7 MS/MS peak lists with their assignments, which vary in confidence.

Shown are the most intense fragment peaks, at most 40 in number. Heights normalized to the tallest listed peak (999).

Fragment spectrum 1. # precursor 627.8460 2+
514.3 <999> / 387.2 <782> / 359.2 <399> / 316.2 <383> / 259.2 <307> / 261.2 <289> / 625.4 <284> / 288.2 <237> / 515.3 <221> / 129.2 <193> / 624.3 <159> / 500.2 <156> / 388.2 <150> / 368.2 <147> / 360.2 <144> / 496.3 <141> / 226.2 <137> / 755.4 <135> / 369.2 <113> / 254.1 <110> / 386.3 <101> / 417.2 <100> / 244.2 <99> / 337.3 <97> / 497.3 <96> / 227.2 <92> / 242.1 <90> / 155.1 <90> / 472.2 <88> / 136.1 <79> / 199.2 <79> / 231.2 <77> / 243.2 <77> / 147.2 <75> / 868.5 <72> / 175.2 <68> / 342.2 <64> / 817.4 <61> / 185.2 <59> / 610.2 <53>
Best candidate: [Ammonia-loss]-QFGALLQPGVNK
Probability: 99%
Alternatives: none
Precursor neutral mass: 1253.677 Da; Stretches of unproven order: Q1-F2, L6-Q7
What each peak is:
y_1	147.2
y_2	261.2
y_3	360.2
y_4	417.2
y_5	514.3
y_7	755.4
y_8	868.5
b_2	259.2
b_3	316.2
b_4	387.2
b_5	500.2
y_1-H2O	129.2
y_2-NH3	244.2
y_3-H2O	342.2
y_5-H2O	496.3
y_6-H2O	624.3
y_6-NH3	625.4
b_2-NH3	242.1
a_2	231.2
a_3	288.2
a_4	359.2
a_5	472.2
b_4 iso1	388.2
y_5 iso1	515.3

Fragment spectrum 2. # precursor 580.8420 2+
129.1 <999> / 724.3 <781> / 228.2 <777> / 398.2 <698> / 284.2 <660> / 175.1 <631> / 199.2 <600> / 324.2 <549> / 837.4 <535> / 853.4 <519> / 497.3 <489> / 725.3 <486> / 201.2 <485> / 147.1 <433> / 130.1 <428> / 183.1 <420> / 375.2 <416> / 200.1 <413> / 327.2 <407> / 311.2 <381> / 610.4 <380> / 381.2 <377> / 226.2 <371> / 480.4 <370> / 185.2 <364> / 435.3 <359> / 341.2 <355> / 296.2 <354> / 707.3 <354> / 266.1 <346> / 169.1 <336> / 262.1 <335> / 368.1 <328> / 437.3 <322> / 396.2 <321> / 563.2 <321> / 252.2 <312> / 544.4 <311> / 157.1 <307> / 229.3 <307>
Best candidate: [Ammonia-loss]-QVIINLVNHK
Probability: 99%
Alternatives: none
Precursor neutral mass: 1159.669 Da; Stretches of unproven order: Q1-I3
What each peak is:
y_1	147.1
y_2	284.2
y_3	398.2
y_4	497.3
y_5	610.4
y_6	724.3
y_7	837.4
b_3	324.2
b_4	437.3
y_1-H2O	129.1
y_2-H2O	266.1
a_2	183.1
a_3	296.2

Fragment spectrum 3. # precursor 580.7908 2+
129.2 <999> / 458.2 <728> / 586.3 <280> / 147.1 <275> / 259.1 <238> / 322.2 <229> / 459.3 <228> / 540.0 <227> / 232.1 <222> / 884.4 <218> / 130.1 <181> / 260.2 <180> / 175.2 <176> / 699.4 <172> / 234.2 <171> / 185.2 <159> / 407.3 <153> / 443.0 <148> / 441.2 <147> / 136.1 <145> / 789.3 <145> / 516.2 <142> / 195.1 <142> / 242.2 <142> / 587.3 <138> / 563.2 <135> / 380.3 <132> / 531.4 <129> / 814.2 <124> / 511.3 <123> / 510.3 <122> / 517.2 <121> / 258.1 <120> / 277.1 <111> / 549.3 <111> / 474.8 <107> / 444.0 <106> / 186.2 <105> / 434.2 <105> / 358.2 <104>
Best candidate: EM[Oxidation]ANLKPEGR
Probability: 99%
Alternatives: none
Precursor neutral mass: 1159.567 Da; Stretches of unproven order: P7-E8
What each peak is:
y_1	175.2
y_2	232.1
y_4	458.2
y_5	586.3
y_6	699.4
y_7++	407.3
y_8	884.4
y_8++	443.0
y_9++	516.2
b_2	277.1
y_4-NH3	441.2
b_2-H2O	259.1
y_4 iso1	459.3
y_5 iso1	587.3

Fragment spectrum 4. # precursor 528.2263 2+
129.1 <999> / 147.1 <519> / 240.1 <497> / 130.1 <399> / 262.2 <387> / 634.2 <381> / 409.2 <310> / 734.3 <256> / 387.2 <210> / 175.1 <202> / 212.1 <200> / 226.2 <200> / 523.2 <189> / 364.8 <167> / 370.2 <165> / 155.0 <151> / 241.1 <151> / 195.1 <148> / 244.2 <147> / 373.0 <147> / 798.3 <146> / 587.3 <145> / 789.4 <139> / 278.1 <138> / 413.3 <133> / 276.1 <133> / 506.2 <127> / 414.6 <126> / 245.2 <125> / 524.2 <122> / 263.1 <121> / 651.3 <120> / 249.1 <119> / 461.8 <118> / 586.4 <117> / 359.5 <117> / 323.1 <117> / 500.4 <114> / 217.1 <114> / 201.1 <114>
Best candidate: EQM[Oxidation]QNFDK
Probability: 99%
Alternatives: none
Precursor neutral mass: 1054.438 Da; Stretches of unproven order: E1-Q2
What each peak is:
y_1	147.1
y_2	262.2
y_3	409.2
y_4	523.2
y_5	651.3
y_6	798.3
y_1-H2O	129.1
y_2-H2O	244.2
y_4-NH3	506.2
y_5-NH3	634.2
b_2-H2O	240.1
b_3-H2O	387.2

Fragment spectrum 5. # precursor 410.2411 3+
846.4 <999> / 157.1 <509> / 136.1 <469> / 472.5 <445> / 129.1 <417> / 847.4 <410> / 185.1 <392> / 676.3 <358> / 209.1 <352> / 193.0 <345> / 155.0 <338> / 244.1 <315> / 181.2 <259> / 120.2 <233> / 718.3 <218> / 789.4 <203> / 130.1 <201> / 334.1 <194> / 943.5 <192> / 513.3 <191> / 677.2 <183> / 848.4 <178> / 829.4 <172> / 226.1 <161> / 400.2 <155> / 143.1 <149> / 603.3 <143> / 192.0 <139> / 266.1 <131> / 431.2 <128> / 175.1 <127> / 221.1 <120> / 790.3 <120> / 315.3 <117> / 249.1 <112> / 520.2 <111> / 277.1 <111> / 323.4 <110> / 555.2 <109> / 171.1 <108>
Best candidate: [Acetyl]-RSSGVLVFPPK
Probability: 75%
Alternatives: RSSGVLVFPPK[Acetyl] - 10%
Too few site-determining ions to place the modification firmly.
Precursor neutral mass: 1227.701 Da
What each peak is (first sequence):
y_2	244.1
y_7++	400.2
y_9	943.5
y_9++	472.5
y_1-H2O	129.1
y_2-H2O	226.1
a_1 or y_3++	171.1
Imm-F	120.2

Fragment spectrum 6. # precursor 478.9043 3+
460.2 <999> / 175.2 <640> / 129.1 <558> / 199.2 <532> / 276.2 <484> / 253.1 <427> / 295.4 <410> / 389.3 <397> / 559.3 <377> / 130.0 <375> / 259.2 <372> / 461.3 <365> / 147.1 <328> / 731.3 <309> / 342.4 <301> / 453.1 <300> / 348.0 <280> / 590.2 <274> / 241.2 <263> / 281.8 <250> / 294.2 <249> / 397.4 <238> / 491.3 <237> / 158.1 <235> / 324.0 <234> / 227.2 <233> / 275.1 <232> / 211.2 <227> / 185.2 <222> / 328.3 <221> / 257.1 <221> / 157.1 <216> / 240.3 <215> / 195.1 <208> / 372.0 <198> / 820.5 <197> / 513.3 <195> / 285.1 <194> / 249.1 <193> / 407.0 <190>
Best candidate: ARNM[Oxidation]EEEVAITR
Probability: 99%
Alternatives: none
Precursor neutral mass: 1433.691 Da; Stretches of unproven order: A1-N3, M4-E7
What each peak is:
y_1	175.2
y_2	276.2
y_3	389.3
y_3++	195.1
y_4	460.2
y_5	559.3
b_3	342.4
y_1-H2O	157.1
y_1-NH3	158.1
b_2-NH3	211.2
y_4 iso1	461.3

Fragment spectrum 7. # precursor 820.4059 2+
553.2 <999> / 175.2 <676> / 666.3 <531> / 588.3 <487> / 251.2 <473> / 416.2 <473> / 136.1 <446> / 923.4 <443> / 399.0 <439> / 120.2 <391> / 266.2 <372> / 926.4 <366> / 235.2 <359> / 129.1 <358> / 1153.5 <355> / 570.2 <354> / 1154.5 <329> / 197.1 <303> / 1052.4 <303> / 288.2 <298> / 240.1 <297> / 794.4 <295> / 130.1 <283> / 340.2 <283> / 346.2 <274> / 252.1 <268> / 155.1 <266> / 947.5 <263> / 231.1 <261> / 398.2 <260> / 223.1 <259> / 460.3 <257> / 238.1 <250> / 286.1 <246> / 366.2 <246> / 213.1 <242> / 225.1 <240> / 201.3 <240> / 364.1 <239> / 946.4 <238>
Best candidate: [Dehydrated]-ELDFTEEQIHQIR
Probability: 99%
Alternatives: none
Precursor neutral mass: 1638.797 Da; Stretches of unproven order: E1-L2
What each peak is:
y_1	175.2
y_2	288.2
y_3	416.2
y_4	553.2
y_5	666.3
y_6	794.4
y_7	923.4
y_8	1052.4
y_9	1153.5
b_2	225.1
b_3	340.2
b_5	588.3
y_3-H2O	398.2
b_5-H2O	570.2
a_2	197.1
a_8	946.4
Imm-F	120.2

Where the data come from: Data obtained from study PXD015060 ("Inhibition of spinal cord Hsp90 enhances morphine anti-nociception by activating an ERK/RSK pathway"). The sample was prepared from Mus musculus. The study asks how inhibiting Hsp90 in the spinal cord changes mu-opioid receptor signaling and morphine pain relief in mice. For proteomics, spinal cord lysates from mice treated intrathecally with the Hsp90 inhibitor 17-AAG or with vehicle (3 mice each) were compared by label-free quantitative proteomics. The mass spectrometer used for acquisition was Orbitrap Fusion Lumos. Fragment tolerance: 0.5 m/z.